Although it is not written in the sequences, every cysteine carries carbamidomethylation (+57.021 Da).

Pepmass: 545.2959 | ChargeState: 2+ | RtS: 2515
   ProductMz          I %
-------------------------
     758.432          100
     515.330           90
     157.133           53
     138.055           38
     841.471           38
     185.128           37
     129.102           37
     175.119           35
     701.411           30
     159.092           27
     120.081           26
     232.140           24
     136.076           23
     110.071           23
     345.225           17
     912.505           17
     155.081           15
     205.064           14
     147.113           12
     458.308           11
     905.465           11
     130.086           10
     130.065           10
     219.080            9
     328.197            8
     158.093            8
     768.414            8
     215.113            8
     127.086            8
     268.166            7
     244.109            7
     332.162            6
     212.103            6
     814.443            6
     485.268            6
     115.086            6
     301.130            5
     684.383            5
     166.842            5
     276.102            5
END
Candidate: LAM(+15.99)GWGLLGR, probability 0.99
Precursor error: -2.6 ppm
From protein: Neutrophil elastase (ELANE, P08246)
Taxon: Homo sapiens
Neutral mass: 1088.577 Da
Stretches of unproven order: L1-A2
What each peak is: a2 = 157.133; y1-NH3 = 158.093; immonium W = 159.092; y1 = 175.119; b2 = 185.128; M(+15.99)G internal = 205.064; y2-NH3 = 215.113; AM(+15.99) internal = 219.080; y2 = 232.140; GW internal = 244.109; b3-CH4SO = 268.166; AM(+15.99)G internal = 276.102; GWG internal = 301.130; y3-NH3 = 328.197; b3 = 332.162; y3 = 345.225; y4 = 458.308; y5 = 515.330; y6-NH3 = 684.383; y6 = 701.411; y7 = 758.432; y8-CH4SO = 841.471; y8 = 905.465; y9-CH4SO = 912.505

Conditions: The analysed material came from Homo sapiens. The peptide ions were fragmented by HCD.